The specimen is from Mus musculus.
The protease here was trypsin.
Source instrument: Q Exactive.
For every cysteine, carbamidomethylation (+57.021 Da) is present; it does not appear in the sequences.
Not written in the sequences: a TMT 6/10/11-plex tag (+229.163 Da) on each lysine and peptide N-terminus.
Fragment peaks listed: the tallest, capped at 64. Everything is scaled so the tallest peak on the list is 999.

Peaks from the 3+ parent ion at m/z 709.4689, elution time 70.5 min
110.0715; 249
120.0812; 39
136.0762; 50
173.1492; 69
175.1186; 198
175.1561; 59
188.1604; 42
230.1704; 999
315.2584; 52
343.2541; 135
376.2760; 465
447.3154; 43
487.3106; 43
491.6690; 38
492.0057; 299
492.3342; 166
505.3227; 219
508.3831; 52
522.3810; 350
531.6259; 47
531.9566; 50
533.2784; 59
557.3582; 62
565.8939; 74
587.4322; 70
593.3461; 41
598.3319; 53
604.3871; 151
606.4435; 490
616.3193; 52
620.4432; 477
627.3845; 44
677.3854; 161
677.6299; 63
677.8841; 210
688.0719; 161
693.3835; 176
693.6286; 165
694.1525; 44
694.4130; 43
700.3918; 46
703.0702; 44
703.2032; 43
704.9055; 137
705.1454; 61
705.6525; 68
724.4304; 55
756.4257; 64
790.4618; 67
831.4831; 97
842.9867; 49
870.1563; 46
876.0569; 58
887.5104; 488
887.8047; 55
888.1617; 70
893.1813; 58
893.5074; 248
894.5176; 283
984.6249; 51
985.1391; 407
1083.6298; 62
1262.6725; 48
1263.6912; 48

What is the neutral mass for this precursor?
2125.385 Da, found by subtracting 1.00728 from the m/z and multiplying the difference by 3.

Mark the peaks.
cleaved tag = 230.1704, y5 = 887.5104, b5(2+) = 620.4432, y1 = 376.2760, b3(2+) = 522.3810, y2 = 505.3227, y3 = 604.3871, b1 = 587.4322, y4 = 790.4618, y7 = 1083.6298, b9(2+) = 876.0569, y2-H2O = 487.3106

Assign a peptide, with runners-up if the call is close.
KVKPVPWVEK
Posterior probability: 0.99
Other contenders: nothing close

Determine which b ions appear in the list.
b1, b3, b5 and b9.

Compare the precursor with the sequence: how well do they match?
The computed m/z is 709.4672; the error is therefore +2.4 ppm.

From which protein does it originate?
Replication factor C subunit 4 (Rfc4, Q99J62), residues 34 to 43.